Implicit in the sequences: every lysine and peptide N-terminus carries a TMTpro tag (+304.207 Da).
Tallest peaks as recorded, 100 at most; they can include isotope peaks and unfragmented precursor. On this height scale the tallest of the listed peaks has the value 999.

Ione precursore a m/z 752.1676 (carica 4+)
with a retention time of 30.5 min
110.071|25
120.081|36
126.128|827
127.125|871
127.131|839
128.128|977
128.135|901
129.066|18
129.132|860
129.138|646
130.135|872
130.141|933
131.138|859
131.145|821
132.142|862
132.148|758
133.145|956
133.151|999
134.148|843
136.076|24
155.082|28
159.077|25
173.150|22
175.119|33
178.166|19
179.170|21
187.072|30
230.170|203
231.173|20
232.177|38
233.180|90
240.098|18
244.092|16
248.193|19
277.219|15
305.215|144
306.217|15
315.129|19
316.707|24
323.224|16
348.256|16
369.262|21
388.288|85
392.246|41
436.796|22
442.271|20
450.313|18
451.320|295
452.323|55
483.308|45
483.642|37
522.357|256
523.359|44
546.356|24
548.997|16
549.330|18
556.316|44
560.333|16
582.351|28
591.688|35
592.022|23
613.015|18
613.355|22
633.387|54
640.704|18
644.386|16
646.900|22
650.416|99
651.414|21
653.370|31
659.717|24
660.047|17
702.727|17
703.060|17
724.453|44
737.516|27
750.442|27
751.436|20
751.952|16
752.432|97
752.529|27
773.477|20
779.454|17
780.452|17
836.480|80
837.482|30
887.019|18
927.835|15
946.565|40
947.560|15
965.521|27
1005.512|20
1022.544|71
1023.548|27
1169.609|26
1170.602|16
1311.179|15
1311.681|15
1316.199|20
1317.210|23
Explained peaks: 120.081 [imm. F], 126.128 [reporter], 127.125 [reporter], 127.131 [reporter], 128.128 [reporter], 128.135 [reporter], 129.132 [reporter], 129.138 [reporter], 130.135 [reporter], 130.141 [reporter], 131.138 [reporter], 131.145 [reporter], 132.142 [reporter], 132.148 [reporter], 133.145 [reporter], 133.151 [reporter], 134.148 [reporter], 136.076 [imm. Y], 244.092 [internal-GEG], 305.215 [whole tag], 306.217 [whole tag isotope], 315.129 [internal-GEQ], 369.262 [b1 2+], 451.320 [y1], 452.323 [y1 isotope], 483.308 [b4 3+], 483.642 [b4 3+ isotope], 522.357 [y2], 523.359 [y2 isotope], 613.015 [b7 3+], 613.355 [b7 3+ isotope], 633.387 [y3-NH3], 650.416 [y3], 651.414 [y3 isotope], 724.453 [b4 2+], 737.516 [b1], 779.454 [y4], 780.452 [y4 isotope], 836.480 [y5], 837.482 [y5 isotope], 965.521 [y6], 1005.512 [y7-NH3], 1022.544 [y7], 1023.548 [y7 isotope], 1169.609 [y8], 1170.602 [y8 isotope]
Candidates:
#1 KYKDM[+15.9949]NQFGEGEQAK	0.99
Modified residues: oxidation on M5
Formula: C108[13C]28H217N25[15N]8O39S
Calculated monoisotopic mass: 3004.6434 Da
Matched intensity: 91%
Protein: Vigilin (HDLBP, Q00341)

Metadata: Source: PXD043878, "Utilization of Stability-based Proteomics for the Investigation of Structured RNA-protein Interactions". The sample was taken from Homo sapiens. The sample: strain: LNCaP; material: nuclear lysate. Digestion: trypsin. For these measurements the instrument was Orbitrap Exploris 480 and fragmentation was done by HCD.